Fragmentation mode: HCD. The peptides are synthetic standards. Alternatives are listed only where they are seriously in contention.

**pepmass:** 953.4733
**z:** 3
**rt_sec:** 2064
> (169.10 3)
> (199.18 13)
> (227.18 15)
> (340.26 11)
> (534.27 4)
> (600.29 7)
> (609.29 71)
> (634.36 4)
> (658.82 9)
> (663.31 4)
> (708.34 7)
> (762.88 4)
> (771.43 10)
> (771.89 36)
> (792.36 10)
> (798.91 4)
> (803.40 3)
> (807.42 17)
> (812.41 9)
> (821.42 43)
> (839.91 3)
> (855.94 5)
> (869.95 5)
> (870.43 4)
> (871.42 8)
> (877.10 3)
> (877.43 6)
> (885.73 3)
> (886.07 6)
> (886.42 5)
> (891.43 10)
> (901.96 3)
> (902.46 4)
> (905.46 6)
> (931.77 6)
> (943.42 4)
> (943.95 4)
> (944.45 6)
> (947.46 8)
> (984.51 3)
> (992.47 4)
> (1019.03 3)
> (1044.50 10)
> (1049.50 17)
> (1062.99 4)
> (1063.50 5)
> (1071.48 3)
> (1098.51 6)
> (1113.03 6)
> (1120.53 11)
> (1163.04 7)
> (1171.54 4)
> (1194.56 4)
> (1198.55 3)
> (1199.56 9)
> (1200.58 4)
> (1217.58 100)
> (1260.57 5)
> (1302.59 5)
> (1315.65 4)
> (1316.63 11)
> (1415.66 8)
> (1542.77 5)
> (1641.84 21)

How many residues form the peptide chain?
It contains 25 residues.

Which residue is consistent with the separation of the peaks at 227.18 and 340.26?
Delta = 113.08; match: leucine or isoleucine (L/I) (residue mass 113.08).

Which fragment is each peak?
534.27 y4, 663.31 y5 +E, 792.36 y6 +E, 891.43 y7 +V, 992.47 y8 +T, 1049.50 y9 +G, 1120.53 y10 +A, 1217.58 y11 +P, 609.29 y11++, 658.82 y12++ +V, 1044.50 y19++, 1113.03 y20++ +H, 1194.56 y21++ +Y, 227.18 b2 +LI, 340.26 b3 +L, 634.36 b5 +MY, 771.43 b6 +H, 1542.77 b13, 771.89 b13++, 1641.84 b14 +V, 821.42 b14++, 869.95 b15++ +P, 905.46 b16++ +A, 984.51 b18++ +GT, 600.29 y11-H2O++, 762.88 b13-H2O++, 812.41 b14-H2O++, 199.18 a2, 947.46 precursor-H2O+++, 169.10 int(PA)

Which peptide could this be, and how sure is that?
1. LILMYHPDKQSTDVPAGTVEEC(cam)VQK (prob. 99%)